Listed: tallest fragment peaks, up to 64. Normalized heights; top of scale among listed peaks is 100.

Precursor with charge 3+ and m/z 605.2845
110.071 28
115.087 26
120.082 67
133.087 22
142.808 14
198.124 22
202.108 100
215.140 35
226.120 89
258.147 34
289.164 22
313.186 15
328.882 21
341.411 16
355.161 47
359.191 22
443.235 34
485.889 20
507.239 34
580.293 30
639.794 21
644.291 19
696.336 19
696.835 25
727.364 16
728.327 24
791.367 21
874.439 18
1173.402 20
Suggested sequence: SGLTPQEYFFHAM[Oxidation]GGR
Est. probability: 0.90
Mods: oxidation on M13; Precursor error: +3.5 ppm; Bond coverage: 5 of 15; Stretches of unproven order: S1-L3, P5-F9, F10-H11, A12-M13, G14-R16
Matched peaks: 110.071 [imm H], 120.082 [imm F], 258.147 [b(3)], 289.164 [y(3)], 355.161 [internal PQE], 359.191 [b(4)], 507.239 [y(5)], 696.336 [y(12)-CH4SO 2+], 696.835 [y(12)-CH4SO 2+ iso1], 727.364 [y(7)-CH4SO], 728.327 [y(12) 2+], 791.367 [y(7)], 874.439 [y(8)-CH4SO]

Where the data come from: Sample source (organism): Pyrococcus furiosus. Experimental condition: material: His-tag affinity eluate from cell lysate; genotype: His-tagged rpoD (RNA polymerase subunit D); treatment: pulldown bait: His-tagged RNA polymerase; time: 12 hours growth; medium: half-strength SME with yeast extract, peptone, pyruvate; setting: 95 °C, anaerobic. Cleavage enzyme: trypsin. Acquisition was done on Q Exactive HF.